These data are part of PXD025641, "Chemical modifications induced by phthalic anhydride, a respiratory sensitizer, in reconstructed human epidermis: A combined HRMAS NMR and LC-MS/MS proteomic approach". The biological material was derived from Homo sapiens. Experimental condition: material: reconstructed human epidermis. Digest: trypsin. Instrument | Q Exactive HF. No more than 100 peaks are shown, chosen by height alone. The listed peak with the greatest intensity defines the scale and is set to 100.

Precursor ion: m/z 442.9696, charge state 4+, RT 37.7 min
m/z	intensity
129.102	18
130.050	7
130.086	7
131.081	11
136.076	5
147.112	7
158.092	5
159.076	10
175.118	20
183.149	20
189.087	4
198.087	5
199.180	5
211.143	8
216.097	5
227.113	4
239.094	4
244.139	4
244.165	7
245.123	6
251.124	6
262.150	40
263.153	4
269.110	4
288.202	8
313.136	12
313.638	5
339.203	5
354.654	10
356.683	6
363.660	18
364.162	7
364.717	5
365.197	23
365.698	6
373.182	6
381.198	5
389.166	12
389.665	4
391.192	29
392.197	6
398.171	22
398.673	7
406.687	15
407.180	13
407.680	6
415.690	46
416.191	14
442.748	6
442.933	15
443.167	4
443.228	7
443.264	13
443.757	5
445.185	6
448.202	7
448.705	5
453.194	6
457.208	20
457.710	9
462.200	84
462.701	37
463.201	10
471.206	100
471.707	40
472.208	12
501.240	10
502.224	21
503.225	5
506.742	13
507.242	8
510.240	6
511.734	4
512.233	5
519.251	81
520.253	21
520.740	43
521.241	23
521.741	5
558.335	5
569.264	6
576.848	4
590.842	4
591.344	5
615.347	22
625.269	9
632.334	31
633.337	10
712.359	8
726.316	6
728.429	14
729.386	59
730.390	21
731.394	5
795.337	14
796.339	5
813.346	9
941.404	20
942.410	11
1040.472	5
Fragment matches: 175.118 y1, 262.150 y2, 391.192 y3, 519.251 y4, 632.334 y5, 729.386 y6, 365.197 y6 2+, 244.139 b2, 381.198 b3, 510.240 b4, 625.269 b5, 313.136 b5 2+, 726.316 b6, 363.660 b6 2+, 813.346 b7, 407.180 b7 2+, 941.404 b8, 471.206 b8 2+, 1040.472 b9, 520.740 b9 2+, 569.264 b10 2+, 158.092 y1-NH3, 245.123 y2-NH3, 373.182 y3-H2O, 501.240 y4-H2O, 502.224 y4-NH3, 251.124 y4-H2O 2+, 712.359 y6-NH3, 356.683 y6-NH3 2+, 227.113 b2-NH3, 354.654 b6-H2O 2+, 795.337 b7-H2O, 398.171 b7-H2O 2+, 462.200 b8-H2O 2+, 511.734 b9-H2O 2+, 183.149 internal PL-CO, 189.087 internal TS, 198.087 internal SQ-H2O, 211.143 internal PL, 216.097 internal SQ, 339.203 internal PLQ, 263.153 y2 isotope, 313.638 b5 2+ isotope, 364.162 b6 2+ isotope, 365.698 y6 2+ isotope, 392.197 y3 isotope, 398.673 b7-H2O 2+ isotope, 407.680 b7 2+ isotope, 462.701 b8-H2O 2+ isotope, 463.201 b8-H2O 2+ 2nd isotope, 471.707 b8 2+ isotope, 472.208 b8 2+ 2nd isotope, 503.225 y4-NH3 isotope, 512.233 b9-H2O 2+ isotope, 520.253 y4 isotope, 521.241 b9 2+ isotope, 521.741 b9 2+ 2nd isotope, 633.337 y5 isotope, 730.390 y6 isotope, 731.394 y6 2nd isotope, 796.339 b7-H2O isotope, 942.410 b8 isotope
Proposed peptide: SRHEN[+0.9840]TSQVPLQESR
Assignment confidence: very strong
Alternative assignments: nothing close
Theoretical neutral mass: 1767.8500 Da; Error: -0.4 ppm; Share of listed intensity explained: 74%; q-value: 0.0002; From protein: Filaggrin (FLG, P20930); Location: 274-288; Observed mass: 1767.849 Da; Residues whose order the peaks leave open: S1-R2